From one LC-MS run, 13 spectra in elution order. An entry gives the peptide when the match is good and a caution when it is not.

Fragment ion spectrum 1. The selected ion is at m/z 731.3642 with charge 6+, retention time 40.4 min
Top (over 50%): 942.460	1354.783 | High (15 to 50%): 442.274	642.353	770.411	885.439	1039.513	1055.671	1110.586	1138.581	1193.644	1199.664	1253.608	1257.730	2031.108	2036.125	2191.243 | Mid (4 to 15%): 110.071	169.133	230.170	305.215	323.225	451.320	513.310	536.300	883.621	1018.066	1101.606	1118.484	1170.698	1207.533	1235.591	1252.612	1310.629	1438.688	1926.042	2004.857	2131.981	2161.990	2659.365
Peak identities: H immonium at 110.071, cleaved tag at 305.215, b1 at 442.274, y1 at 451.320, b2 at 513.310, b3 at 642.353, b4 at 770.411, y2 at 883.621, y4 at 1055.671, y5 at 1170.698, b9-NH3 at 1235.591, y6 at 1257.730, y7 at 1354.783
Proposed sequence: (+304.21)-HAEQNGPVDGQGDNPGTQAAEHGADTAVPSDGDK(+304.21)K(+304.21)
Conf.: 0.90
Also possible: none found
Mods: a TMTpro tag on the N-terminus, a TMTpro tag on K34 and a TMTpro tag on K35
Chemical formula: C164[13C]21H291N49[15N]6O67

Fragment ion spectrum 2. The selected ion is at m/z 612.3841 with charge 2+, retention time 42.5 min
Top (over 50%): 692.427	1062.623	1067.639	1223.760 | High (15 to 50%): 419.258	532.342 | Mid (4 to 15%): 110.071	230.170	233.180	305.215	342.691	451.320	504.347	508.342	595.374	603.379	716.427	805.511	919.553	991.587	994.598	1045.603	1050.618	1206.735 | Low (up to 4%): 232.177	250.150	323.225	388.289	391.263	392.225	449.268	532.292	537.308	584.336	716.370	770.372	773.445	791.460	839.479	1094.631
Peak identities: cleaved tag at 305.215, y1 at 451.320, a3 at 504.347, y2 at 508.342, b3 at 532.342, y3 at 595.374, precursor-H2O++ at 603.379, y4 at 692.427, b5 at 716.427, b6 at 773.445, precursor at 1223.760
Proposed sequence: (+304.21)-GAVPSGK(+304.21)
Conf.: 0.45
Also possible: none found

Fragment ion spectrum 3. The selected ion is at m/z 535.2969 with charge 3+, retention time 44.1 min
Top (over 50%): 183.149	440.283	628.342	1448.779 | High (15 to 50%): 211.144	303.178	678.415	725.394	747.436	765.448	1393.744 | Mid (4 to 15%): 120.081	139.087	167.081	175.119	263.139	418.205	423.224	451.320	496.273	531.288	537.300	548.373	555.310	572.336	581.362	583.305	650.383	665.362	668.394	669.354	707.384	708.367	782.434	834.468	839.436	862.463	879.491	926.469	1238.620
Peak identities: -
Proposed sequence: no peptide assigned

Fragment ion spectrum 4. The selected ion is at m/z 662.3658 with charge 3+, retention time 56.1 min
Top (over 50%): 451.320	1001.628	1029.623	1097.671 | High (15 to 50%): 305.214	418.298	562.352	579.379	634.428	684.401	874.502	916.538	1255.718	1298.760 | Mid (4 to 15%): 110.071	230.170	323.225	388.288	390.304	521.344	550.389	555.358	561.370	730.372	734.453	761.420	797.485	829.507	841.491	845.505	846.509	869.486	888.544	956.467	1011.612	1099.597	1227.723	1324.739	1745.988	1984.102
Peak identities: -
Proposed sequence: unidentified

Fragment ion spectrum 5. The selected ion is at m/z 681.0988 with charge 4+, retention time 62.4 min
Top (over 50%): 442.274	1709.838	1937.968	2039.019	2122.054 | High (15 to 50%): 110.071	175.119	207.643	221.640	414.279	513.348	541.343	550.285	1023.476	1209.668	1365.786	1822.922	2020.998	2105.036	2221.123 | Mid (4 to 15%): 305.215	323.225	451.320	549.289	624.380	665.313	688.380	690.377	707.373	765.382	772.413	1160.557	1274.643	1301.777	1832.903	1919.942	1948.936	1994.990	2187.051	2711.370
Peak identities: -
Proposed sequence: unknown

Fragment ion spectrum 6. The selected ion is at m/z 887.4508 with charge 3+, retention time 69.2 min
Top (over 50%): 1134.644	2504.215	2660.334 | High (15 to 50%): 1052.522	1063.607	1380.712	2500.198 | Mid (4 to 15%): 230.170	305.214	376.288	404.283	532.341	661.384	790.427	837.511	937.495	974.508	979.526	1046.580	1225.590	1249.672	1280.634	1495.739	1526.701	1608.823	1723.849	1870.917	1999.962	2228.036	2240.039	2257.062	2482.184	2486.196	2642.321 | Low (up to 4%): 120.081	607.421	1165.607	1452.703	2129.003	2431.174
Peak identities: -
Proposed sequence: none found

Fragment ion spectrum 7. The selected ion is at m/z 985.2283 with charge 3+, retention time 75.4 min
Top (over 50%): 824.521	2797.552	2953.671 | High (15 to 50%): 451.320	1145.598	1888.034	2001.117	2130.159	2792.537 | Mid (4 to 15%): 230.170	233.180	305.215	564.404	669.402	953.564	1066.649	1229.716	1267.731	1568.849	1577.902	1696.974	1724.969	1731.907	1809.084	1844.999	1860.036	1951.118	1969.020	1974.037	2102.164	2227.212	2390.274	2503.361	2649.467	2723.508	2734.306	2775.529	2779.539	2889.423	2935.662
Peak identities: -
Proposed sequence: unknown

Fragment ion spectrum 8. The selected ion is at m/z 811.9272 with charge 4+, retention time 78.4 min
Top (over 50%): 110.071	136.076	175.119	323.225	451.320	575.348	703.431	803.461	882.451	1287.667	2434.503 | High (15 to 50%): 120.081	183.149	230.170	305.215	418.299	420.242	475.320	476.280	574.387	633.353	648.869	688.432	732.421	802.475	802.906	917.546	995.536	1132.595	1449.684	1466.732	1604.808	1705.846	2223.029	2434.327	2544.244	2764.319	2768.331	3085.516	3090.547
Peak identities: -
Proposed sequence: no confident match

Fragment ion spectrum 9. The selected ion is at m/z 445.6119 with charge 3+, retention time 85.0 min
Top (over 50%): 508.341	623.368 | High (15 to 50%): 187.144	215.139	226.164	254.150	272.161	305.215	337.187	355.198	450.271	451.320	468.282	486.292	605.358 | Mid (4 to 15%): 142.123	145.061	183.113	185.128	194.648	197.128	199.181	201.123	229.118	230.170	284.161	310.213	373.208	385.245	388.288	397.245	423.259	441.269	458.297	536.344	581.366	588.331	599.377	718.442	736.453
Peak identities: -
Proposed sequence: no confident match

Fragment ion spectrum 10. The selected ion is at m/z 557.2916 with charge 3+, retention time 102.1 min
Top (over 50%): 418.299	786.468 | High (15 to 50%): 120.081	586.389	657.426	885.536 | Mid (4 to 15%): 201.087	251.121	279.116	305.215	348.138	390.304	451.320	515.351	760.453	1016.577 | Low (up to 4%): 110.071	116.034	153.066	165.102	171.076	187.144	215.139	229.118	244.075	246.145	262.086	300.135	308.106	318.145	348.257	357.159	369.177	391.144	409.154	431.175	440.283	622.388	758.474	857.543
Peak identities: -
Proposed sequence: unassigned

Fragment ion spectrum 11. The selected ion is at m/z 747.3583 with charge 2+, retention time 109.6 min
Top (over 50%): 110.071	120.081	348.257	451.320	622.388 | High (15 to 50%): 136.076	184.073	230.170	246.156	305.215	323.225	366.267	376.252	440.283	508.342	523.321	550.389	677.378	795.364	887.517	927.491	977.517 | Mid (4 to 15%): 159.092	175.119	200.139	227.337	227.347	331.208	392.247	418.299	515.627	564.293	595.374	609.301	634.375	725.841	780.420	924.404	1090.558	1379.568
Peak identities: -
Proposed sequence: no peptide assigned

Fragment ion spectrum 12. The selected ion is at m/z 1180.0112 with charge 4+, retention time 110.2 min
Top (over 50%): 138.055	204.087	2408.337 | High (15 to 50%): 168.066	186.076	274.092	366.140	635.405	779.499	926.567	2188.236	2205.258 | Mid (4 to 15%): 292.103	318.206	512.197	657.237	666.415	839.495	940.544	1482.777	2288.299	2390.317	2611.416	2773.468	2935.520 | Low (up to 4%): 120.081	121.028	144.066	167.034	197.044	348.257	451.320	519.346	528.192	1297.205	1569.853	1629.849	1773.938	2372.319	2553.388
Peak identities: -
Proposed sequence: unknown

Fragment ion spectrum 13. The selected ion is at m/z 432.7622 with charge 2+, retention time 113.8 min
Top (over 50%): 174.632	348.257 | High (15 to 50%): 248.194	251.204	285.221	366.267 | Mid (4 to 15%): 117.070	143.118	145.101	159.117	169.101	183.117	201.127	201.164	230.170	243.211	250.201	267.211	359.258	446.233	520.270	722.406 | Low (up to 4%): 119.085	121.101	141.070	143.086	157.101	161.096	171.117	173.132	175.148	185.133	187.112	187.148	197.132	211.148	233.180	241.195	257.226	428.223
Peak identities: -
Proposed sequence: unassigned

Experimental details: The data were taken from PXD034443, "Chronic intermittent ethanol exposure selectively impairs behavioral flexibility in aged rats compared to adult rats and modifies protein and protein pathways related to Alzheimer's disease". Source organism: Rattus norvegicus. Proteins were digested with trypsin. The instrument in this experiment was Q Exactive HF.